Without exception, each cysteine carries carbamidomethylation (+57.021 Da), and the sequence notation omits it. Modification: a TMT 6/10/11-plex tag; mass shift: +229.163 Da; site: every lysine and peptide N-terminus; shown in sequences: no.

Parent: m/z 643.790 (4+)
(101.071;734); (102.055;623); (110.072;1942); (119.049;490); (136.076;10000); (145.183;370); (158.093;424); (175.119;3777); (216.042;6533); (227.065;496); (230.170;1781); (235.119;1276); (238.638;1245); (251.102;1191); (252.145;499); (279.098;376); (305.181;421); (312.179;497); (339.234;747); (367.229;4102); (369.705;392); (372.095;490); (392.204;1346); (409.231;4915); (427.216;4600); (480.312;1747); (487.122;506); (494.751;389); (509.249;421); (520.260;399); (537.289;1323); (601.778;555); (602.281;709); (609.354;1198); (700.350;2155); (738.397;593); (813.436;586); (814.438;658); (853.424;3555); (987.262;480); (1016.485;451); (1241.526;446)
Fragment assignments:
| m/z | ion |
|---|---|
| 101.07 | Imm-Q |
| 102.06 | Imm-E |
| 110.07 | Imm-H |
| 136.08 | Imm-Y |
| 158.09 | y1-NH3 |
| 175.12 | y1 |
| 216.04 | Imm-Y(ph) |
| 230.17 | whole tag |
| 235.12 | internal PH |
| 251.10 | internal DY-CO |
| 279.10 | internal DY |
| 305.18 | b3²⁺ |
| 312.18 | y2 |
| 339.23 | a1 |
| 367.23 | b1 |
| 369.71 | b4²⁺ |
| 372.10 | internal Y(ph)Q |
| 392.20 | y3-NH3 |
| 409.23 | y3 |
| 427.22 | b5²⁺ |
| 480.31 | b2 |
| 487.12 | internal Y(ph)QD |
| 520.26 | y4-NH3 |
| 537.29 | y4 |
| 601.78 | b8²⁺ |
| 602.28 | b8²⁺ iso1 |
| 609.35 | b3 |
| 700.35 | y5 |
| 738.40 | b4 |
| 813.44 | y6 |
| 853.42 | b5 |
| 1016.49 | b6 |
Putative peptide: HLEEDYADAY(ph)QDLYQPHR (very high)
Elemental formula: C108[13C]4H160N28[15N]O39P | Calculated monoisotopic mass: 2571.1270 Da | Matched intensity: 92% | Bonds covered: 13 of 17 | Organism: Homo sapiens | Measured neutral mass: 2571.131 Da

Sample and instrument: Species: Homo sapiens. Sample details: material: epithelial cells; health: HER2-positive breast cancer; extract: phosphotyrosine immunoprecipitation and IMAC phosphopeptide enrichment. Enzyme used for proteolysis: trypsin. Fragmentation was carried out by HCD, with Q Exactive as the instrument.